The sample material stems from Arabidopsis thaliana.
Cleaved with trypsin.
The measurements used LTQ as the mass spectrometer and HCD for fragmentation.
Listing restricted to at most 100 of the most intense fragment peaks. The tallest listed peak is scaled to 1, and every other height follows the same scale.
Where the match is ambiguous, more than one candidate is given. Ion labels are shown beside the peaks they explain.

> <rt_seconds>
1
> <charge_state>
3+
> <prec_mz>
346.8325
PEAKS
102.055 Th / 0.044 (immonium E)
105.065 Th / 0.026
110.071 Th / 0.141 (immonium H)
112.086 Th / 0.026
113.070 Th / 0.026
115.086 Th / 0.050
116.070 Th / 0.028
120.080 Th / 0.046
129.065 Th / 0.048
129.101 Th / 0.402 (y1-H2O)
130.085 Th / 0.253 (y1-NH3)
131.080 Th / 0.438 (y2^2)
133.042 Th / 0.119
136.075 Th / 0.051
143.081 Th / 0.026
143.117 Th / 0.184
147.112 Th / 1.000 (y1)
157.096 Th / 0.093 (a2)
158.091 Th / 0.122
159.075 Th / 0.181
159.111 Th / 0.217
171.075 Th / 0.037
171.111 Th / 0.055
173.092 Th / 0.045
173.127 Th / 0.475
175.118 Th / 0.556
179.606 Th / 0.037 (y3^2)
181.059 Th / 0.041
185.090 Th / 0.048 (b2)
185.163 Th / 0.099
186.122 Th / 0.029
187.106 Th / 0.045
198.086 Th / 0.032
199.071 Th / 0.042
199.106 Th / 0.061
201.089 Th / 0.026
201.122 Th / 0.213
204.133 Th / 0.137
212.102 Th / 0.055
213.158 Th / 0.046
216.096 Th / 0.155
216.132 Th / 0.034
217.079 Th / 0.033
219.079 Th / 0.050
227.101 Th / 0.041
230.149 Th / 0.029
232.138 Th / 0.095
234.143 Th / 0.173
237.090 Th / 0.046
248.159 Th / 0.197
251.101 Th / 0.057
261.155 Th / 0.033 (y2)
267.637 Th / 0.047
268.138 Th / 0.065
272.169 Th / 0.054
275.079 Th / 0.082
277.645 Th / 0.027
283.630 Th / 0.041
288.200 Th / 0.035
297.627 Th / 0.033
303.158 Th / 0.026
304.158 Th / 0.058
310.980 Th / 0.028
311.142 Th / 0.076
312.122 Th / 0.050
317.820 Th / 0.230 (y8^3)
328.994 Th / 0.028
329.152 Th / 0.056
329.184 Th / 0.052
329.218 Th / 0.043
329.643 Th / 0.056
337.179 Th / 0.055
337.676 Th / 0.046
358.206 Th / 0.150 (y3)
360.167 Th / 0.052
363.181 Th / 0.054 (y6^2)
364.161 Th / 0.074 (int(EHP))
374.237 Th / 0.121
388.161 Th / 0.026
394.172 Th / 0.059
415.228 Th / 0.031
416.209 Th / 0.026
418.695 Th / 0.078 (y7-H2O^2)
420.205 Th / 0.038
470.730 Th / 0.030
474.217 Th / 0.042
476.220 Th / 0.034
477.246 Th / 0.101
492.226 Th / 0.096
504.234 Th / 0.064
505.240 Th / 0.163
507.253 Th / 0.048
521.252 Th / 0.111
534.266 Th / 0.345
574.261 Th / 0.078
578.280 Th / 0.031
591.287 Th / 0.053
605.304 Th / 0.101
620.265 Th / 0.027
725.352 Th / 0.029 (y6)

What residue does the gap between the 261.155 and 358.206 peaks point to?
The two peaks differ by 97.051; this matches proline (P), residue mass 97.053.

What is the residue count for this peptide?
9 residues.

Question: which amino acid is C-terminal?
Lysine, i.e. K.

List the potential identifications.
SPETEHPNK (confidence 0.90)